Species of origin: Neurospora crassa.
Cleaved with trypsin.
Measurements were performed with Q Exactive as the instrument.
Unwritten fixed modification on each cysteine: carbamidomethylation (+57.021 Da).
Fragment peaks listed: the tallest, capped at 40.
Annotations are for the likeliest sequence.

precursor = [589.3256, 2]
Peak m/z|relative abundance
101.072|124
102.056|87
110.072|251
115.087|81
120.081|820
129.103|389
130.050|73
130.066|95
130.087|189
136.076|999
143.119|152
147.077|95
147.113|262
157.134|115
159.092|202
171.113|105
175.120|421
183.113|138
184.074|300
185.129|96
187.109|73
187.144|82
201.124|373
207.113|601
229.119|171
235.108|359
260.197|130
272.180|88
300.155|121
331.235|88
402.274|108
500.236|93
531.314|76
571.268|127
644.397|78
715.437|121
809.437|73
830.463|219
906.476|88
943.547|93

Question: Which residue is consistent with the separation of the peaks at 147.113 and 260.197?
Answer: They sit 113.084 apart, and that matches leucine or isoleucine (L/I) (residue mass 113.084).

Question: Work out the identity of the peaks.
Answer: 147.11: y1, 260.20: y2, 331.24: y3, 402.27: y4, 531.31: y5, 644.40: y6, 715.44: y7, 830.46: y8, 943.55: y9, 235.11: b2, 129.10: y1-H2O, 130.09: y1-NH3, 207.11: a2, 157.13: AI-CO internal, 185.13: AI internal, 201.12: ID-CO internal, 229.12: ID internal, 300.16: AID internal, 102.06: Imm-E, 136.08: Imm-Y

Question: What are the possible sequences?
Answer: YAIDALEAALK [very strong, 99%]

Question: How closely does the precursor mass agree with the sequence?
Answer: m/z (calc) = 589.3268; error = -2.0 ppm.

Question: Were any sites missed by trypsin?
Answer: None.